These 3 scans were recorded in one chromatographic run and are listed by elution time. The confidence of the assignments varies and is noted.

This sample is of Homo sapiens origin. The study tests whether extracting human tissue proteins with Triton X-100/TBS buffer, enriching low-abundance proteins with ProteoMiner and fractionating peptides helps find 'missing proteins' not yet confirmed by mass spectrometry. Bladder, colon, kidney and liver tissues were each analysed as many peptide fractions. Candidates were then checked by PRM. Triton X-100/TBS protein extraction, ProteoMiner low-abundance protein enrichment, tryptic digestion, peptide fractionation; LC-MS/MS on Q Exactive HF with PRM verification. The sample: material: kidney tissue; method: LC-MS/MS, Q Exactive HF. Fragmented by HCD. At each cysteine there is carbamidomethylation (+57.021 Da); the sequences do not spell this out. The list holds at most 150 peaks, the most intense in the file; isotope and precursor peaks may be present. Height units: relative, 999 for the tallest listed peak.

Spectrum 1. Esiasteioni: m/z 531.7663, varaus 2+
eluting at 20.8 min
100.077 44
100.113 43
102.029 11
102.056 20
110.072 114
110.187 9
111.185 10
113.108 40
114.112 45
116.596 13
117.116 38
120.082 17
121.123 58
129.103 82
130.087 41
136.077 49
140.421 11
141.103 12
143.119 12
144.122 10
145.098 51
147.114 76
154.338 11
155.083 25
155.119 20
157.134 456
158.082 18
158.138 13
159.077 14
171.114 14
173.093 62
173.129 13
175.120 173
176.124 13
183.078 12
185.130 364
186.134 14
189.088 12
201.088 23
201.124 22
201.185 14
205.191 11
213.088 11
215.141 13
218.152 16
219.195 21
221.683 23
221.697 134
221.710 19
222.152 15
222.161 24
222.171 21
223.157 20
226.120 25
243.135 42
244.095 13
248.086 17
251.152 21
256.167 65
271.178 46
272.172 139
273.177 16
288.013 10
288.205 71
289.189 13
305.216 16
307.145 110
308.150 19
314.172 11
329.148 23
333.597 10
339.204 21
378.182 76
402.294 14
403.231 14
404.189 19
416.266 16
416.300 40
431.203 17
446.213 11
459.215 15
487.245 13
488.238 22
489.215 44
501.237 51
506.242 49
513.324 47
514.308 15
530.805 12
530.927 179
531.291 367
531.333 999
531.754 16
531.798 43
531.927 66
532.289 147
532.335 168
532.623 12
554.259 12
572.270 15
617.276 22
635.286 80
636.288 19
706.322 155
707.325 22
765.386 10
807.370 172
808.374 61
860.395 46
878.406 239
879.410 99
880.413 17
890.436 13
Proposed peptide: ALATAEQACK [99%]
Mods: only the fixed ones
Bonds covered: 8 of 9
Observed mass: 1061.518 Da
Marked peaks: 102.056 = imm(E), 129.103 = y1-H2O, 130.087 = y1-NH3, 145.098 = internal-AT-CO, 147.114 = y1, 155.083 = internal-AT-H2O, 157.134 = a2, 158.138 = a2 iso1, 173.093 = internal-AT, 183.078 = internal-AE-H2O, 185.130 = b2, 186.134 = b2 iso1, 201.088 = internal-AE, 256.167 = b3, 307.145 = y2, 308.150 = y2 iso1, 329.148 = internal-AEQ, 339.204 = b4-H2O, 378.182 = y3, 404.189 = y7²⁺, 487.245 = y9-H2O²⁺, 489.215 = y4-NH3, 506.242 = y4, 617.276 = y5-H2O, 635.286 = y5, 636.288 = y5 iso1, 706.322 = y6, 707.325 = y6 iso1, 807.370 = y7, 808.374 = y7 iso1, 860.395 = y8-H2O, 878.406 = y8, 879.410 = y8 iso1, 880.413 = y8 iso2

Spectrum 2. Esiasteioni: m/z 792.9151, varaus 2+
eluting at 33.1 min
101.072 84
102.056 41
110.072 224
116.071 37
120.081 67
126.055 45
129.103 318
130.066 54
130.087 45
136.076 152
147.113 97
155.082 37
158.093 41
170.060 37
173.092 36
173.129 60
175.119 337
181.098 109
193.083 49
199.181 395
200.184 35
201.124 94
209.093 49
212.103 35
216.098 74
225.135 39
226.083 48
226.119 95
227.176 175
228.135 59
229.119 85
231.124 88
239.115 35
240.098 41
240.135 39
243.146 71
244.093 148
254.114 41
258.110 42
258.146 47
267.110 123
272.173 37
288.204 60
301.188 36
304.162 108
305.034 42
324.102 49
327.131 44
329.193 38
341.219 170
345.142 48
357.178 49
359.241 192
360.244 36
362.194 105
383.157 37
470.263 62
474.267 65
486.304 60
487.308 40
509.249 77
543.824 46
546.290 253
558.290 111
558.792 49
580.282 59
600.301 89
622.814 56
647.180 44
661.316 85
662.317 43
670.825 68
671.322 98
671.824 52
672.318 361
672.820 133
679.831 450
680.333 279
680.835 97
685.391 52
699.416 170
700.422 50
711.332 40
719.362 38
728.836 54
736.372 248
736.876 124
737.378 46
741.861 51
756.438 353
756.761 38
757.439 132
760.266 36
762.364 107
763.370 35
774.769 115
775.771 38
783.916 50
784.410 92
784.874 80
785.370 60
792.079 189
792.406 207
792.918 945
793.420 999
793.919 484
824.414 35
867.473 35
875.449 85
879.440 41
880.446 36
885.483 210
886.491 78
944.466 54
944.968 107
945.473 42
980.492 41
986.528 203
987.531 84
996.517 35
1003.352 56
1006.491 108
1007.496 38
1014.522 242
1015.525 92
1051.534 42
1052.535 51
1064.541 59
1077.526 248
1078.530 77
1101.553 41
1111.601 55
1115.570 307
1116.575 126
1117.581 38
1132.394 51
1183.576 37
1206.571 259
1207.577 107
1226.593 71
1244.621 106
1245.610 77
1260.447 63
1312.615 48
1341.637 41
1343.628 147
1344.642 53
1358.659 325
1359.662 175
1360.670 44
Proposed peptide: IINETEEGPKDALR [50%]; or IINETEEGPKDAIR [50%]
The sequence fits with Ile and with Leu.
Observed mass: 1583.816 Da
Marked peaks for the first candidate: 102.056 = imm(E), 155.082 = internal-GP, 158.093 = y1-NH3, 175.119 = y1, 199.181 = a2, 200.184 = a2 iso1, 216.098 = internal-NE-CO, 226.083 = internal-NE-H2O, 227.176 = b2, 228.135 = internal-IN, 244.093 = internal-NE, 288.204 = y2, 327.131 = internal-NET-H2O, 341.219 = b3, 345.142 = internal-NET, 357.178 = internal-INE, 359.241 = y3, 360.244 = y3 iso1, 470.263 = b4, 474.267 = y4, 558.290 = y10²⁺, 558.792 = y10²⁺ iso1, 622.814 = y11²⁺, 670.825 = y12-H2O²⁺, 671.322 = y12-NH3²⁺, 671.824 = y12-NH3²⁺ iso1, 679.831 = y12²⁺, 680.333 = y12²⁺ iso1, 680.835 = y12²⁺ iso2, 699.416 = y6, 700.422 = y6 iso1, 736.372 = y13²⁺, 736.876 = y13²⁺ iso1, 737.378 = y13²⁺ iso2, 756.438 = y7, 757.439 = y7 iso1, 783.916 = parent-H2O²⁺, 784.410 = parent-NH3²⁺, 792.918 = parent²⁺, 793.420 = parent²⁺ iso1, 793.919 = parent²⁺ iso2, 867.473 = y8-H2O, 885.483 = y8, 886.491 = y8 iso1, 996.517 = y9-H2O, 1014.522 = y9, 1015.525 = y9 iso1, 1115.570 = y10, 1116.575 = y10 iso1, 1117.581 = y10 iso2, 1226.593 = b11, 1244.621 = y11, 1341.637 = y12-NH3, 1358.659 = y12, 1359.662 = y12 iso1, 1360.670 = y12 iso2

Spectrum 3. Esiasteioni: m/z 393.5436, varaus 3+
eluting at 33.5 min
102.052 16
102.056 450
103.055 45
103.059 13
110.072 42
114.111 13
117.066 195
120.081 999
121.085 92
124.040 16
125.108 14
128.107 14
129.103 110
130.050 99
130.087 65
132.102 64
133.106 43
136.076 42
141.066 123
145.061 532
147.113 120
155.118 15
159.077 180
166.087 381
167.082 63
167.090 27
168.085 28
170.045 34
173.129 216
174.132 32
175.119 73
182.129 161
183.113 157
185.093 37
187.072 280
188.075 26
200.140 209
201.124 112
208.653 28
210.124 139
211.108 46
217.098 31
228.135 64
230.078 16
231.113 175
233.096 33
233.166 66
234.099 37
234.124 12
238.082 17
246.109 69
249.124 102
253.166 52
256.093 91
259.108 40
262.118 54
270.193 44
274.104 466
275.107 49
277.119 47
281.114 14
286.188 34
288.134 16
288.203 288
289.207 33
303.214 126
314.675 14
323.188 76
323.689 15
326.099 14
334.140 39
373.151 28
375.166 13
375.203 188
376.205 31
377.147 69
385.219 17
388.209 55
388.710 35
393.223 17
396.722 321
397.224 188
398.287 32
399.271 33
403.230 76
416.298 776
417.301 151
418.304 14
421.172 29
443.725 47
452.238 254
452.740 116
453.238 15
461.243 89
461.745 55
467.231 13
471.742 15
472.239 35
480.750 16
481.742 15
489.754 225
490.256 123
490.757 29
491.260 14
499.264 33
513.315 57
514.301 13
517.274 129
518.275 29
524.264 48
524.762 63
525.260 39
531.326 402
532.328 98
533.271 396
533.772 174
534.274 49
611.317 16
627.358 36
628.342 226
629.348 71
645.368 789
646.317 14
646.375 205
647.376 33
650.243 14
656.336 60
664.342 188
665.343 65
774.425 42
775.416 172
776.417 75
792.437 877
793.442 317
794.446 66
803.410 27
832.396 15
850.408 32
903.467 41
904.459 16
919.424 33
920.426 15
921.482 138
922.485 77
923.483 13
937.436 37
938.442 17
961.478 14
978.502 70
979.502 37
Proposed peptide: ISGEFNDLRK [99%]
Mods: none
Bonds covered: 9 of 9
Observed mass: 1177.609 Da
Marked peaks: 102.056 = imm(E), 103.059 = imm(E) iso1, 117.066 = internal-SG-CO, 120.081 = imm(F), 121.085 = imm(F) iso1, 129.103 = y1-H2O, 130.087 = y1-NH3, 145.061 = internal-SG, 147.113 = y1, 159.077 = internal-GE-CO, 173.129 = a2, 174.132 = a2 iso1, 183.113 = b2-H2O, 187.072 = internal-GE, 188.075 = internal-GE iso1, 200.140 = y3-NH3²⁺, 201.124 = b2, 208.653 = y3²⁺, 230.078 = internal-ND, 234.124 = internal-FN-CO, 249.124 = internal-EF-CO, 256.093 = internal-SGE-H2O, 259.108 = internal-EF-H2O, 262.118 = internal-FN, 270.193 = internal-LR, 274.104 = internal-SGE, 275.107 = internal-SGE iso1, 277.119 = internal-EF, 286.188 = y2-NH3, 303.214 = y2, 314.675 = y5-NH3²⁺, 323.188 = y5²⁺, 323.689 = y5²⁺ iso1, 334.140 = internal-GEF, 377.147 = internal-FND, 385.219 = internal-DLR, 388.209 = y6-NH3²⁺, 388.710 = y6-NH3²⁺ iso1, 396.722 = y6²⁺, 397.224 = y6²⁺ iso1, 398.287 = y3-H2O, 399.271 = y3-NH3, 416.298 = y3, 417.301 = y3 iso1, 418.304 = y3 iso2, 421.172 = internal-SGEF, 452.238 = y7-H2O²⁺, 452.740 = y7-H2O²⁺ iso1, 453.238 = y7-H2O²⁺ iso2, 461.243 = y7²⁺, 461.745 = y7²⁺ iso1, 480.750 = y8-H2O²⁺, 489.754 = y8²⁺, 490.256 = y8²⁺ iso1, 490.757 = y8²⁺ iso2, 491.260 = y8²⁺ iso3, 499.264 = internal-NDLR, 513.315 = y4-H2O, 514.301 = y4-NH3, 524.264 = y9-H2O²⁺, 524.762 = y9-NH3²⁺, 525.260 = y9-NH3²⁺ iso1, 531.326 = y4, 532.328 = y4 iso1, 533.271 = y9²⁺, 533.772 = y9²⁺ iso1, 534.274 = y9²⁺ iso2, 627.358 = y5-H2O, 628.342 = y5-NH3, 629.348 = y5-NH3 iso1, 645.368 = y5, 646.375 = y5 iso1, 647.376 = y5 iso2, 774.425 = y6-H2O, 775.416 = y6-NH3, 776.417 = y6-NH3 iso1, 792.437 = y6, 793.442 = y6 iso1, 794.446 = y6 iso2, 903.467 = y7-H2O, 904.459 = y7-NH3, 921.482 = y7, 922.485 = y7 iso1, 923.483 = y7 iso2, 961.478 = y8-NH3, 978.502 = y8, 979.502 = y8 iso1